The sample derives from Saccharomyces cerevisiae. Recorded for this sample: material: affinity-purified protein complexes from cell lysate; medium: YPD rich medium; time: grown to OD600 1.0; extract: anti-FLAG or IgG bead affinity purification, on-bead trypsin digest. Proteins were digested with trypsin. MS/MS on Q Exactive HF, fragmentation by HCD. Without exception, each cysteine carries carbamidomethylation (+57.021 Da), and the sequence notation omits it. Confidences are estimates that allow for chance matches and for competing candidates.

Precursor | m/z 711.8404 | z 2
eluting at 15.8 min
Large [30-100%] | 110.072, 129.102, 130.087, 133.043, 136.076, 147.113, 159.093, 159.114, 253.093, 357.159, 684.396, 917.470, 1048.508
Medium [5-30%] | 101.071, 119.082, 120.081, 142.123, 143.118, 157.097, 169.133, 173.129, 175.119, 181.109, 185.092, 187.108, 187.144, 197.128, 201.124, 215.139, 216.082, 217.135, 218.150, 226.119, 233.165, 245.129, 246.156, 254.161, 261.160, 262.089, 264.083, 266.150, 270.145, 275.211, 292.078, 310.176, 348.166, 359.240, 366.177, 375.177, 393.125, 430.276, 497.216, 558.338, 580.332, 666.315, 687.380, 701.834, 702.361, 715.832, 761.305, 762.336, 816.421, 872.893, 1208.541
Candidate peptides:
1. LTCMTEEQALAR, very high
Error: +1.4 ppm | Explained intensity: 30% | Bond coverage: 10 of 11 | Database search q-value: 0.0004 | Protein: 6,7-dimethyl-8-ribityllumazine synthase (RIB4, P50861) | Protein positions: 126-137 | Organism: Saccharomyces cerevisiae
Fragment assignments: 917.470: y8; 133.043: imm C(cam); 1048.508: y9; 357.159: b3-H2O; 816.421: y7; 187.144: a2; 1208.541: y10; 687.380: y6; 175.119: y1; 215.139: b2; 558.338: y5; 246.156: y2; 430.276: y4; 197.128: b2-H2O; 101.071: imm Q; 393.125: internal-TCM; 359.240: y3